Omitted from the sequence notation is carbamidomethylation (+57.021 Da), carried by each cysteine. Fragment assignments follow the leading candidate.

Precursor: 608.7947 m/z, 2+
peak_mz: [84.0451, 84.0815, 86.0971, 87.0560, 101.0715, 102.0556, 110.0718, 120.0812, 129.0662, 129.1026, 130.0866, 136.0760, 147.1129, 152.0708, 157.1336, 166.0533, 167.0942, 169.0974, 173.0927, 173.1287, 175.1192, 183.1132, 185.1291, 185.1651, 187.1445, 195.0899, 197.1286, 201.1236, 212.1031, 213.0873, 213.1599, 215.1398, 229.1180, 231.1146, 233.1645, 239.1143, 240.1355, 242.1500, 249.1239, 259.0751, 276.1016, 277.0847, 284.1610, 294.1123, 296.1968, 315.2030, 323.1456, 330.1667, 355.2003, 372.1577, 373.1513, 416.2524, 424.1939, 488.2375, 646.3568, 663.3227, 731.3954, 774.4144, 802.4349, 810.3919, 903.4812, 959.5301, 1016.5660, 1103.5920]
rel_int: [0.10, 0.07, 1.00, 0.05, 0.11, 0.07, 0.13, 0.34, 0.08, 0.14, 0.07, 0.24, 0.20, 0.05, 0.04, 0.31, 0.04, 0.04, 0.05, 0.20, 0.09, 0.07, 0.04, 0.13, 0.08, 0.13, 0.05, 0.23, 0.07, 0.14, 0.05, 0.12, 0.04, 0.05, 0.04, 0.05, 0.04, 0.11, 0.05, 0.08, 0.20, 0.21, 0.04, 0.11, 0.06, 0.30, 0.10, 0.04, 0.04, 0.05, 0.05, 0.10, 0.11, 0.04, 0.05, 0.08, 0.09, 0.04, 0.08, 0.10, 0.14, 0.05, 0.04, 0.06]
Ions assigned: y1 +M[Oxidation] at 166.0533, y2 +Q at 294.1123, b2 +GH at 195.0899, b3 +Q at 323.1456, b4 +T at 424.1939, b7 +PAA at 663.3227, b8 +F at 810.3919, y1-CH4SO at 102.0556, y2-H2O at 276.1016, y2-NH3 at 277.0847, a2 at 167.0942, PAA internal at 240.1355, imm(Q-NH3) at 84.0451, imm(L/I) at 86.0971, imm(Q) at 101.0715, imm(H) at 110.0718, imm(F) at 120.0812
Match: GHQTPAAFLQM[Oxidation] (near certain, 99%)
Mods: oxidation on M11; Calculated mass: 1215.5706 Da; Share of listed intensity explained: 44%; Backbone bonds with an ion: 7 of 10; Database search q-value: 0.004; From protein: Putative aminopeptidase W07G4.4 (lap-2, Q27245); Residues: 462-472; Peptide ends: one end was not made by the enzyme; Residues the ladder does not order: G1-H2, P5-A7

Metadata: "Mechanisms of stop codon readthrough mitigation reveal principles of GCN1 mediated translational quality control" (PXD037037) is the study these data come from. Species in the dataset: Caenorhabditis elegans and Homo sapiens. Proteins were cut into peptides with trypsin. MS2 spectra: HCD, acquired on Q Exactive HF.